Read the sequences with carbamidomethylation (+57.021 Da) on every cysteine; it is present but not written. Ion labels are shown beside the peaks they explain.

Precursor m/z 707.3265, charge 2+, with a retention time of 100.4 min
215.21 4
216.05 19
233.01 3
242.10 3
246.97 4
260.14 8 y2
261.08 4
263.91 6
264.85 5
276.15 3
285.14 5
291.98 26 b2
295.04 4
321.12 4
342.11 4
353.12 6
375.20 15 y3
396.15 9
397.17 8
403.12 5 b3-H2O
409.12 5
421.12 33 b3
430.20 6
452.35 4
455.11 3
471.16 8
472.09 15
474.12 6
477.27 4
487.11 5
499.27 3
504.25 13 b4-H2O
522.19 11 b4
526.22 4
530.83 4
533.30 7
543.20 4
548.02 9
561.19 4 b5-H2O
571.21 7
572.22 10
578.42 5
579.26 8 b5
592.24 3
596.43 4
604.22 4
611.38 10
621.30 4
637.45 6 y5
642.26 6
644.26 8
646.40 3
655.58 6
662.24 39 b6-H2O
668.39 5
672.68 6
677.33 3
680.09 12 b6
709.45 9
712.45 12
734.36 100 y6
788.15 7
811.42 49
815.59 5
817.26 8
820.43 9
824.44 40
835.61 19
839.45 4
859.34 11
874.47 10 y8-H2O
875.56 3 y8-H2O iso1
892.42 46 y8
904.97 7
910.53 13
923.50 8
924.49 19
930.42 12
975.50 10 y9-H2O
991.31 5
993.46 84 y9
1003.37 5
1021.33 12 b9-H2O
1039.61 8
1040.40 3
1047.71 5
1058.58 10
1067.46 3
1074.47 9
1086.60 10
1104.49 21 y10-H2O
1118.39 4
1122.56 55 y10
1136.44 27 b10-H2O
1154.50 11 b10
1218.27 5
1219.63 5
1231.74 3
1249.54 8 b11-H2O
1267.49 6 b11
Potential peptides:
1. CMETGTPYVDLK [firm]
Molecular formula: C60H96N14O21S2 | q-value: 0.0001

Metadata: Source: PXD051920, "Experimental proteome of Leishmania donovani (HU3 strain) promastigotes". Source species: Leishmania donovani. Mid-log promastigotes lysed in SDS/urea buffer; S-Trap trypsin digestion or short-run SDS-PAGE in-gel digestion with trypsin or chymotrypsin; C18 desalting; nanoLC (180 min gradient, C18) on LTQ-Orbitrap Velos Pro, top-20 DDA with dynamic exclusion. Cleavage enzyme: trypsin. The mass spectrometer used for acquisition was LTQ Orbitrap Velos. Fragment masses are of low resolution, good to about 0.5 m/z.